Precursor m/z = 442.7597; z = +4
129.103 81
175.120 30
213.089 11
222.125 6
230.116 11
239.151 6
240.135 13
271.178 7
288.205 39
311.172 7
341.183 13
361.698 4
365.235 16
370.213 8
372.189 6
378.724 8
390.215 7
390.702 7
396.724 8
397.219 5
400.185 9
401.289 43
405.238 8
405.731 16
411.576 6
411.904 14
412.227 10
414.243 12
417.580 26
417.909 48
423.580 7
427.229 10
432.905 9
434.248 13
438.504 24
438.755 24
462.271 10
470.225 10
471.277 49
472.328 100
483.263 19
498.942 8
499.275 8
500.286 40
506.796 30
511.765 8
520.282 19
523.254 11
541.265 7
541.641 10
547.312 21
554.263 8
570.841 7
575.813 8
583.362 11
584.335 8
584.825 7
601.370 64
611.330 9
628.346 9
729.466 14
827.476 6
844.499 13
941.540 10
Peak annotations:
mz,ion
129.103,b2²⁺
175.120,y1
213.089,internal PD
271.178,y2-NH3
288.205,y2
341.183,internal PDK
365.235,y6²⁺
370.213,b6-NH3²⁺
372.189,internal KQD
378.724,b6²⁺
401.289,y3
405.238,b7-H2O²⁺
405.731,b7-NH3²⁺
414.243,b7²⁺
423.580,y11³⁺
432.905,b11³⁺
438.504,prec-NH3⁴⁺
438.755,prec-NH3⁴⁺ iso1
462.271,y8-H2O²⁺
470.225,internal PDKE
471.277,y8²⁺
472.328,y4
483.263,b4-NH3
500.286,b4
506.796,y9²⁺
511.765,b9-NH3²⁺
520.282,b9²⁺
541.265,internal PDKEA
547.312,y14³⁺
570.841,y10²⁺
575.813,b10-NH3²⁺
583.362,y5-H2O
584.335,b10²⁺
601.370,y5
628.346,b5
729.466,y6
827.476,b7
844.499,y7
941.540,y8
First choice: KKQDQKAPDKEAILR
Probability: 99%
Formula: C76H134N24O24 | Matched intensity: 75% | Backbone bonds with an ion: 13 of 14 | From protein: Ubiquitin-associated domain-containing protein 1 (UBAC1, Q9BSL1) | Taxon: Homo sapiens

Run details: This one is from Homo sapiens. Proteins were subjected to digestion with trypsin. Fragment ions were generated by HCD.